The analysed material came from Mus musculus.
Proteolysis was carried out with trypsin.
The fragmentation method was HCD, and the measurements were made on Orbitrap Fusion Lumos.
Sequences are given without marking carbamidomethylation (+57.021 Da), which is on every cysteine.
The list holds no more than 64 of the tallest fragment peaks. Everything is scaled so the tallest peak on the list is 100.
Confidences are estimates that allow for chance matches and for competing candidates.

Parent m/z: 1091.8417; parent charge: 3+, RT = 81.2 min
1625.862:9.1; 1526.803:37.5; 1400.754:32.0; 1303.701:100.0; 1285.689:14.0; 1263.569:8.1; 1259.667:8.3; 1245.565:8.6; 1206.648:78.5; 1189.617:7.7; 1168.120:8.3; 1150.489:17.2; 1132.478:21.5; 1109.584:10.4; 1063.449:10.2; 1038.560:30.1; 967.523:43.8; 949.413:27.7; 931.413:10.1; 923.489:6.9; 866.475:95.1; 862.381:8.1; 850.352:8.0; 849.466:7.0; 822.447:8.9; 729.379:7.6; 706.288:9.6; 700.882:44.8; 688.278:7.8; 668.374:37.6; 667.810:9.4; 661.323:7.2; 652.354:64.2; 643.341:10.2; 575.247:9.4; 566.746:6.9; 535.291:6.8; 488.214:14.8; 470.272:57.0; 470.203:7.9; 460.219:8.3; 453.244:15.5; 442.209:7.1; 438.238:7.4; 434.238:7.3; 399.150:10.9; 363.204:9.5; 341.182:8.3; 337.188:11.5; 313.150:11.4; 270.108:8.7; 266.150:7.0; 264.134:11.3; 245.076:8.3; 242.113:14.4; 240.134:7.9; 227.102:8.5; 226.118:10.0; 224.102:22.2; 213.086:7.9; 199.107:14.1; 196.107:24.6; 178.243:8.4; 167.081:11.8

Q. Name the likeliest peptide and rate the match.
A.
- SPGAFDMSGVGGSLAESVGS[Phospho]PPPAATPTPTPPTR (0.98)

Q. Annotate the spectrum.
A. 167.081 -> b(2)-H2O; 199.107 -> TP internal; 224.102 -> b(3)-H2O; 226.118 -> PGA internal; 240.134 -> PAA internal; 242.113 -> b(3); 266.150 -> PPA internal; 313.150 -> b(4); 337.188 -> PPAA internal; 341.182 -> PAAT internal; 363.204 -> PPPA internal; 434.238 -> PPPAA internal; 438.238 -> PPAAT internal; 442.209 -> b(5)-H2O; 453.244 -> y(4)-NH3; 460.219 -> b(5); 470.272 -> y(4); 488.214 -> PGAFD internal; 535.291 -> PPPAAT internal; 575.247 -> b(6); 652.354 -> y(13)++; 668.374 -> y(6); 688.278 -> b(7)-H2O; 700.882 -> y(14)++; 706.288 -> b(7); 866.475 -> y(8); 949.413 -> b(10); 967.523 -> y(9); 1038.560 -> y(10); 1063.449 -> b(12); 1132.478 -> b(13)-H2O; 1150.489 -> b(13); 1189.617 -> y(12)-NH3; 1206.648 -> y(12); 1245.565 -> b(14)-H2O; 1263.569 -> b(14); 1285.689 -> y(13)-H2O; 1303.701 -> y(13); 1400.754 -> y(14); 1526.803 -> y(16)-H3PO4; 1625.862 -> y(17)-H3PO4

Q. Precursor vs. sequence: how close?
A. From the calculated m/z, 1091.8426, an error of -0.9 ppm follows.